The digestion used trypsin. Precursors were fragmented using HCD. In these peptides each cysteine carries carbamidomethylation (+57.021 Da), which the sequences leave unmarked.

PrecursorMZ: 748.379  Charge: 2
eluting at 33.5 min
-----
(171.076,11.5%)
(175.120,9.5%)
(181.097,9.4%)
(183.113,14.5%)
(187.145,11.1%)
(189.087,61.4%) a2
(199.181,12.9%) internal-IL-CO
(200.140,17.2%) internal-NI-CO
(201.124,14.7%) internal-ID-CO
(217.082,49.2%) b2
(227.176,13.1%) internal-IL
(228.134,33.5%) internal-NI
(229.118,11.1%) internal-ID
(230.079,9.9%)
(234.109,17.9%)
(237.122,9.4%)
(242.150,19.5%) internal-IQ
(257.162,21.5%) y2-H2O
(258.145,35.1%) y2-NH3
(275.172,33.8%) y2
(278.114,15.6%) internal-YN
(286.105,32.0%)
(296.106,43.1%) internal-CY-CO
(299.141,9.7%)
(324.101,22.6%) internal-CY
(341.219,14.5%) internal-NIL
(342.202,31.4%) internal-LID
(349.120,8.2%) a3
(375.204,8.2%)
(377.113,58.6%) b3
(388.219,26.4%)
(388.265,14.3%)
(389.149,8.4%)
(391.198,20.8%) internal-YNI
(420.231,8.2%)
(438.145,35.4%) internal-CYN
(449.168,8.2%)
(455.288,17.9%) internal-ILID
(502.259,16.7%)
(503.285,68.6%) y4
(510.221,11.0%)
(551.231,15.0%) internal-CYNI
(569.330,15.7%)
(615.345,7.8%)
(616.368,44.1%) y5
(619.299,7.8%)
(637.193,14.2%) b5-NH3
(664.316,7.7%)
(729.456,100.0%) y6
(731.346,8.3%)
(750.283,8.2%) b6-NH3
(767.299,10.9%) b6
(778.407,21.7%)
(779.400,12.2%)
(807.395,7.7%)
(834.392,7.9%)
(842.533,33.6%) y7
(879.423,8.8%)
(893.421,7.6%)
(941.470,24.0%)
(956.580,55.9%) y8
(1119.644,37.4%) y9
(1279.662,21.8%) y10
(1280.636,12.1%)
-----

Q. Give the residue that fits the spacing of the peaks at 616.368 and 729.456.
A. Gap of 113.088 observed, consistent with residue mass 113.084 for leucine or isoleucine (L/I).

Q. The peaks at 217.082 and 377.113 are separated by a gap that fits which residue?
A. The gap amounts to 160.031; the matching residue is cysteine (C) with carbamidomethylation at residue mass 160.031.

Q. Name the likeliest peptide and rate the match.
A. SECYNILIDIQK
Conf.: 99%

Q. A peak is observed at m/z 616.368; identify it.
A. m/z 616.368 is due to y5, that is, the last 5 residues (IDIQK), charge 1+.

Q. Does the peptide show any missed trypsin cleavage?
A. No.

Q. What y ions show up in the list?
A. y2, y4, y5, y6, y7, y8, y9 and y10.